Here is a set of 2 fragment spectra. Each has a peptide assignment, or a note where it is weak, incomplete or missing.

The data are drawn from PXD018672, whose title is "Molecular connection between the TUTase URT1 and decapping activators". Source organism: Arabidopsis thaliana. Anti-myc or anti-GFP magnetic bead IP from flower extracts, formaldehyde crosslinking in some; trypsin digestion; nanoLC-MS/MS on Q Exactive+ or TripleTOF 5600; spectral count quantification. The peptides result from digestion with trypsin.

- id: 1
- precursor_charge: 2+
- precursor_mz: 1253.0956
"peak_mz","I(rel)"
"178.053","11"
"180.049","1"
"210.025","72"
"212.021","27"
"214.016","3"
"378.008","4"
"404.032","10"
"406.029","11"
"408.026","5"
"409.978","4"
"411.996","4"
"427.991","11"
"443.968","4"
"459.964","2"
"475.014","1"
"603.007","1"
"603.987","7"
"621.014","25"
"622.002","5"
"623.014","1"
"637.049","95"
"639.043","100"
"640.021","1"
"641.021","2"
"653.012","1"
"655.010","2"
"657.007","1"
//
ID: none found

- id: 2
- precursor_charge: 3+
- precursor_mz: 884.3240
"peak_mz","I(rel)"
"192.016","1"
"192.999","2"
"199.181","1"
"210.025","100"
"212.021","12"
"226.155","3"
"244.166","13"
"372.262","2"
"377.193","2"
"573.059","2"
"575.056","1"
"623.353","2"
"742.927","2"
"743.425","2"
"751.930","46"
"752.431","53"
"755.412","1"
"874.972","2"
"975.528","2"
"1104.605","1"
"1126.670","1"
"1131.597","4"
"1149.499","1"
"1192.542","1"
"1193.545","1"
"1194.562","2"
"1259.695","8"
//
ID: unassigned